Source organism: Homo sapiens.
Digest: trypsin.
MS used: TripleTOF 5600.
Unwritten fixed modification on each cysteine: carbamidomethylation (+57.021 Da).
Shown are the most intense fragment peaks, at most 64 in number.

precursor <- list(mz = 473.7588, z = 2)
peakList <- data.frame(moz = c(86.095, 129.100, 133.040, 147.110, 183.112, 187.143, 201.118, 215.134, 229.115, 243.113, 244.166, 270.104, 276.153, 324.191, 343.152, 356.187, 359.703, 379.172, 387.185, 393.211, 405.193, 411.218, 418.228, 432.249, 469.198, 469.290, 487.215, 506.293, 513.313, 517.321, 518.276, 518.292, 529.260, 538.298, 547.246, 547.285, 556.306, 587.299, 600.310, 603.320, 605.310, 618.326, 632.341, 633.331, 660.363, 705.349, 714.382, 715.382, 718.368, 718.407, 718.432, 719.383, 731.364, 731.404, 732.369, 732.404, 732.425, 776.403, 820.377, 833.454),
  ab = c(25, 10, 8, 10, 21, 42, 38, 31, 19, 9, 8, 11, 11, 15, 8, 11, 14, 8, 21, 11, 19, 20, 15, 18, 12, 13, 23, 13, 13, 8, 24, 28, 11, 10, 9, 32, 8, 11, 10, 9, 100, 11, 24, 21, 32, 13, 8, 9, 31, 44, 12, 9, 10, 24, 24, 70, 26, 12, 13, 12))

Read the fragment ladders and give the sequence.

A neutral mass of 945.503 Da follows from the precursor at m/z 473.7588 with charge 2+.

Reading the y ions from the C-terminus, with water plus a proton (19.018) as the start:
y1 147.110: +128.092 = K
y2 276.153: +129.043 = E
y3 405.193: +129.040 = E
y4 518.276: +113.083 = L/I
y5 605.310: +87.034 = S
y6 718.407: +113.097 = L/I
Taking the last y ion from MH+ leaves 228.10 = possibly D + L/I, or E + V, or M + P, or N + N (order not shown)

Sequence with mass gaps: {228.10}LSLEEK. Each L may be isoleucine.

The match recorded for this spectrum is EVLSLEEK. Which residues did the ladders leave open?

The gap of 228.10 is EV, calculated 228.111.
The whole peptide comes to 945.502 Da, against 945.503 measured.

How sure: 90%
Assignments: 86.095: imm. L/I; 129.100: y1-H2O; 147.110: y1; 201.118: a2; 229.115: b2; 276.153: y2; 324.191: b3-H2O; 359.703: y6 2+; 387.185: y3-H2O; 405.193: y3; 411.218: b4-H2O; 518.276: y4; 587.299: y5-H2O; 605.310: y5; 718.407: y6